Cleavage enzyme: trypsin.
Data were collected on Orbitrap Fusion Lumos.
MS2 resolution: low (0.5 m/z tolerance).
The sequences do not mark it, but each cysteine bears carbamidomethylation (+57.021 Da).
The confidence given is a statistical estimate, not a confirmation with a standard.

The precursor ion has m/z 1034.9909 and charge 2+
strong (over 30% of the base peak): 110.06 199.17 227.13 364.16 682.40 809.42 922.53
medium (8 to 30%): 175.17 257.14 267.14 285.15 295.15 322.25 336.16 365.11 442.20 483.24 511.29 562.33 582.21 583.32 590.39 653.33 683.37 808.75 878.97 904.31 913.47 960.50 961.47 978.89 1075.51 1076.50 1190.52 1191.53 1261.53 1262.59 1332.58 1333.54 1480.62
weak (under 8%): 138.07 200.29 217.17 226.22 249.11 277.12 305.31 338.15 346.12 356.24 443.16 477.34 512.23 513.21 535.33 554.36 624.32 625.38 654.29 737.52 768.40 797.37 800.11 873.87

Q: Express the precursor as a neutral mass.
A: M = (m/z − 1.00728) × 2 = 2067.967 Da.

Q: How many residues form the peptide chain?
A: 17 residues long.

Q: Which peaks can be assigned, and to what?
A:
110.06 Imm-H
682.40 y5
199.17 a2
227.13 b2
960.50 y7
808.75 y13^2
683.37 y5 M+1
1332.58 y11
1261.53 y10
1075.51 y8
1190.52 y9
175.17 y1
590.39 b5
322.25 y2
562.33 a5
737.52 b6
797.37 y6
535.33 y4

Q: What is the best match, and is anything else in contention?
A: ILPEHFAADDYDFNVFR
Confidence: 0.99
Next best: none